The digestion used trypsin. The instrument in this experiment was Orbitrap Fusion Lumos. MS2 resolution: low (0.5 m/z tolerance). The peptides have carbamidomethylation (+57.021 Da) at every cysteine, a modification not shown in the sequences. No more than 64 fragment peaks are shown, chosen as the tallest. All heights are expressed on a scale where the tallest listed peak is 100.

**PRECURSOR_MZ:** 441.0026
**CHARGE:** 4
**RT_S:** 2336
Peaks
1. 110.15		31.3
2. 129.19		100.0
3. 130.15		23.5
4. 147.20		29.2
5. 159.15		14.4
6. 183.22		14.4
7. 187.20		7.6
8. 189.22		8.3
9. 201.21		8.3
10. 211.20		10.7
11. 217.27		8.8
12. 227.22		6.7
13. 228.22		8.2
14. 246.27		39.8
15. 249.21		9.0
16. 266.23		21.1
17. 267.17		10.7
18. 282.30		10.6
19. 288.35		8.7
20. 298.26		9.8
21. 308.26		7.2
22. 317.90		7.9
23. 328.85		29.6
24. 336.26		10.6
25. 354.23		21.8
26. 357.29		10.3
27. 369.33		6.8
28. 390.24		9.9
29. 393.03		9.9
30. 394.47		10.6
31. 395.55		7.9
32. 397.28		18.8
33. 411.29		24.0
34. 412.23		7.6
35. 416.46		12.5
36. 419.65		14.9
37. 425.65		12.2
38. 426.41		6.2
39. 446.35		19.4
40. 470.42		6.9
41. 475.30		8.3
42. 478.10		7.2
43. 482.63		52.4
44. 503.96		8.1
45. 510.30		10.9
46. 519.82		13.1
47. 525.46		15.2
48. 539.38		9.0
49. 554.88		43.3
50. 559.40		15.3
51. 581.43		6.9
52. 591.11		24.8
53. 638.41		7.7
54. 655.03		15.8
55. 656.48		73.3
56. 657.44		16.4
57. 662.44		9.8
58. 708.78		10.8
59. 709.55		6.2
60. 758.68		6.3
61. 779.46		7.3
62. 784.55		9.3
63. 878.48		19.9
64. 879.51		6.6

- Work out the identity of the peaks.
  y1 +K: 147.20
y2 +V: 246.27
y4 +AE: 446.35
y5 +L: 559.40
y6 +P: 656.48
y6(2+): 328.85
y7 +K: 784.55
y7(2+): 393.03
y9(2+) +AV: 478.10
y11(2+) +PE: 591.11
y12(2+) +K: 655.03
y13(3+) +H: 482.63
y15(3+) +SE: 554.88
b2 +VS: 187.20
b4(2+) +EH: 227.22
b5 +K: 581.43
b8 +PEA: 878.48
b14(2+): 758.68
y1-H2O: 129.19
y2-H2O: 228.22
y3-H2O: 357.29
y6-H2O: 638.41
a2: 159.15
imm H: 110.15
y6 isotope: 657.44
b8 isotope: 879.51

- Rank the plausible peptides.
  - VSEHKPEAVKPLAEVK	99%

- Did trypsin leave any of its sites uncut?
  There are none.

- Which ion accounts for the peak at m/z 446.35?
  The signal at m/z 446.35 corresponds to y4, namely the last 4 residues (AEVK), charge 1+.